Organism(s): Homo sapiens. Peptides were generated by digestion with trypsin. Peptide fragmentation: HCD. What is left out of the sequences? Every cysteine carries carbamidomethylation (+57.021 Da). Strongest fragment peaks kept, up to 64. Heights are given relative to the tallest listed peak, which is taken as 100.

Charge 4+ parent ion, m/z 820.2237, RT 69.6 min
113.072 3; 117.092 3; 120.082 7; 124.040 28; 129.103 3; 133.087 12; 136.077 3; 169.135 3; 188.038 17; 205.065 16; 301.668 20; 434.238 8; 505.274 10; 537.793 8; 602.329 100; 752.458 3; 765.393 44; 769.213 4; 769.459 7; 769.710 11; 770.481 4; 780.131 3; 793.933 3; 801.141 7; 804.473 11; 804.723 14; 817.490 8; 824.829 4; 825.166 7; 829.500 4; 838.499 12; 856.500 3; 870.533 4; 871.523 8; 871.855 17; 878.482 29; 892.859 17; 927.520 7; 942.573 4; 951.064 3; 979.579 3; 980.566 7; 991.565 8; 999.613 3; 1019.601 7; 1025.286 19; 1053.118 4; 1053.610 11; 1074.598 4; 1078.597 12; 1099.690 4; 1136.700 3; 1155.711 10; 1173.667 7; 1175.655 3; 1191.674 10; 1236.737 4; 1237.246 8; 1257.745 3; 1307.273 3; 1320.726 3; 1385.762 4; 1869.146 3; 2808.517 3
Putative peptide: GM(ox)PVTARVVFVFGPDKKLKLSILYPATTGR 99%
Mods: oxidation on M2; Elemental formula: C152H249N39O39S; Monoisotopic mass: 3276.8421 Da; Explained intensity: 62%; Backbone bonds with an ion: 15 of 29; Organism: Homo sapiens; Precursor neutral mass: 3276.866 Da; Order not shown by the fragments: G1-M2, P3-V8, P14-K19, T27-R30
Fragment annotation:
| m/z | ion |
|---|---|
| 120.08 | immonium F |
| 136.08 | immonium Y |
| 205.07 | b2 |
| 301.67 | y6++ |
| 434.24 | y4 |
| 505.27 | y5 |
| 537.79 | b10++ |
| 602.33 | y6 |
| 765.39 | y7 |
| 769.21 | y28++++ |
| 769.46 | y28++++ isotope |
| 769.71 | y28++++ 2nd isotope |
| 817.49 | y22+++ |
| 838.50 | b23+++ |
| 878.48 | y8 |
| 892.86 | b24+++ |
| 927.52 | b9 |
| 942.57 | y17-NH3++ |
| 951.06 | y17++ |
| 979.58 | y18++ |
| 991.57 | y9 |
| 1025.29 | y28+++ |
| 1053.12 | y19++ |
| 1074.60 | b10 |
| 1078.60 | y10 |
| 1173.67 | b11 |
| 1191.67 | y11 |
| 1320.73 | b12 |